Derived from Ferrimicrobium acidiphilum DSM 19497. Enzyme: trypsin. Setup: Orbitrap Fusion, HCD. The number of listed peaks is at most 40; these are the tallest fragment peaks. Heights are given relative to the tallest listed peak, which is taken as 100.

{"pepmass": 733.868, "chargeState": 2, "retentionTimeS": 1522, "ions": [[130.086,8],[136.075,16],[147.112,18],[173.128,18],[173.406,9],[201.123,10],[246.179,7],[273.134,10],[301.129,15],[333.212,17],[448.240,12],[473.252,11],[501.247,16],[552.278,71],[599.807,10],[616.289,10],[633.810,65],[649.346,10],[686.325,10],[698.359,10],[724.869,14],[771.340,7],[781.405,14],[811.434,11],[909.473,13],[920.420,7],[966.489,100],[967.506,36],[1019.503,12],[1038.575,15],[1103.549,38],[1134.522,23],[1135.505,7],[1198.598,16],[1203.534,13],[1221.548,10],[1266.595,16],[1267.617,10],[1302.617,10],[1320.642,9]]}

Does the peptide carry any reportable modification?
No modifications to list.

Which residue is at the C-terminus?
Lysine, written K.

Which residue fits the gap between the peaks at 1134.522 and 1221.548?
The observed gap, 87.026, agrees with the residue mass of serine (S), 87.032.

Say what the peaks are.
y1 +K (147.112); y2 +V (246.179); y3 +S (333.212); y4 +D (448.240); y7 +SFV (781.405); y8 +Q (909.473); y9 +G (966.489); y10 +H (1103.549); y10^2 (552.278); y11 +Y (1266.595); y11^2 (633.810); b2 +SI (201.123); b4 +YH (501.247); b6 +GQ (686.325); b8 +SF (920.420); b9 +V (1019.503); b10 +D (1134.522); b11 +S (1221.548); b12 +V (1320.642); y1-NH3 (130.086); b11-H2O (1203.534); b12-H2O (1302.617); a2 (173.128); a4 (473.252); prec-H2O^2 (724.869); int. YH-CO (273.134); int. YH (301.129); imm Y (136.075)

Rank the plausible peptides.
SIYHGQSFVDSVK
Probability correct: 99%

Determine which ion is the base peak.
m/z 966.489 is y9: the last 9 residues (GQSFVDSVK), charge 1+.

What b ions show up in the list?
b2, b4, b6, b8, b9, b10, b11 and b12.